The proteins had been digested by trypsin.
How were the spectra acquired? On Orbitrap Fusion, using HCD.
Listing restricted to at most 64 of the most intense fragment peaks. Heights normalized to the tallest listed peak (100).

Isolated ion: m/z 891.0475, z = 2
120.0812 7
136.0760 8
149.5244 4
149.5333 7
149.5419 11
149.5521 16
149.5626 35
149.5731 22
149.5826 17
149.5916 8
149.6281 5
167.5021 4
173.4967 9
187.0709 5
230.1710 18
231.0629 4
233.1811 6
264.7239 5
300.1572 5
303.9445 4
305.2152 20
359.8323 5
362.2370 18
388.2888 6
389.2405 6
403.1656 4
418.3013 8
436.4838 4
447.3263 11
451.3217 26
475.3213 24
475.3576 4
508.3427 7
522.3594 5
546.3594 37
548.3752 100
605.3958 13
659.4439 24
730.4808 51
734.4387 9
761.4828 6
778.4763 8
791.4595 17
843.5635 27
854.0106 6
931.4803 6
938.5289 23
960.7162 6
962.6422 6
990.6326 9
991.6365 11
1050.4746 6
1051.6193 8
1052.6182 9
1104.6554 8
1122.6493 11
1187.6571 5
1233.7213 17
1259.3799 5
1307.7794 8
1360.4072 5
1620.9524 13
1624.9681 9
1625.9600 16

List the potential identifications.
[TMTpro]-GLALALFGGEPK[TMTpro] 0.99

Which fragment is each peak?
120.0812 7 immonium F
136.0760 8 ?
149.5244 4 ?
149.5333 7 ?
149.5419 11 ?
149.5521 16 ?
149.5626 35 ?
149.5731 22 ?
149.5826 17 ?
149.5916 8 ?
149.6281 5 ?
167.5021 4 ?
173.4967 9 ?
187.0709 5 internal GE
230.1710 18 ?
231.0629 4 ?
233.1811 6 ?
264.7239 5 ?
300.1572 5 ?
303.9445 4 ?
305.2152 20 cleaved tag
359.8323 5 ?
362.2370 18 b1
388.2888 6 ?
389.2405 6 ?
403.1656 4 ?
418.3013 8 ?
436.4838 4 ?
447.3263 11 a2
451.3217 26 y1
475.3213 24 b2
475.3576 4 ?
508.3427 7 ?
522.3594 5 ?
546.3594 37 b3
548.3752 100 y2
605.3958 13 ?
659.4439 24 b4
730.4808 51 b5
734.4387 9 y4
761.4828 6 ?
778.4763 8 ?
791.4595 17 y5
843.5635 27 b6
854.0106 6 ?
931.4803 6 ?
938.5289 23 y6
960.7162 6 ?
962.6422 6 a7
990.6326 9 b7
991.6365 11 b7 isotope
1050.4746 6 ?
1051.6193 8 y7
1052.6182 9 y7 isotope
1104.6554 8 ?
1122.6493 11 y8
1187.6571 5 ?
1233.7213 17 b10
1259.3799 5 ?
1307.7794 8 ?
1360.4072 5 ?
1620.9524 13 ?
1624.9681 9 ?
1625.9600 16 ?